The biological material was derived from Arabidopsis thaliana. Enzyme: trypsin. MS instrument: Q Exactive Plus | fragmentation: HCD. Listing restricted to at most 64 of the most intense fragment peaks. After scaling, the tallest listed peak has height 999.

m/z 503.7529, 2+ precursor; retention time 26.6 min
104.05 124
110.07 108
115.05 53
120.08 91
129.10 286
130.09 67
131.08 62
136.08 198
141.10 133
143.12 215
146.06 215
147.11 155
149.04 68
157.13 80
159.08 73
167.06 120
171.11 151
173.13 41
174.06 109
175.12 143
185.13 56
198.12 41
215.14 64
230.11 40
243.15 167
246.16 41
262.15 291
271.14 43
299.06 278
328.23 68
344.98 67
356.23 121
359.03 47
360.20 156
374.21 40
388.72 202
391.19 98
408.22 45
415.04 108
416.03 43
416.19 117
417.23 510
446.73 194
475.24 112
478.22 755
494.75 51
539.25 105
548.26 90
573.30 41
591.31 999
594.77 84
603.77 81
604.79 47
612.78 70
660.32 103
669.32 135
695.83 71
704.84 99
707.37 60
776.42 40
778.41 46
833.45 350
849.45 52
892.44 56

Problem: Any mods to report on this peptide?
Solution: Affirmative: acetylation on the N-terminus and a diglycine remnant of ubiquitin on K2.

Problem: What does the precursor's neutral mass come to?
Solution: Applying (m/z − 1.00728) × 2 yields 1005.491 Da.

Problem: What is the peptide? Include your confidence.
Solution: (+42.01)-MK(+114.04)LSESR
Probability correct: 99%

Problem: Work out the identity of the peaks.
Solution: 175.12 -> y1; 262.15 -> y2; 391.19 -> y3; 478.22 -> y4; 591.31 -> y5; 833.45 -> y6; 417.23 -> y6++; 174.06 -> b1; 416.19 -> b2; 573.30 -> y5-H2O; 408.22 -> y6-H2O++; 146.06 -> a1; 494.75 -> parent-H2O++; 328.23 -> K(+114.04)L-CO internal; 356.23 -> K(+114.04)L internal; 104.05 -> immonium M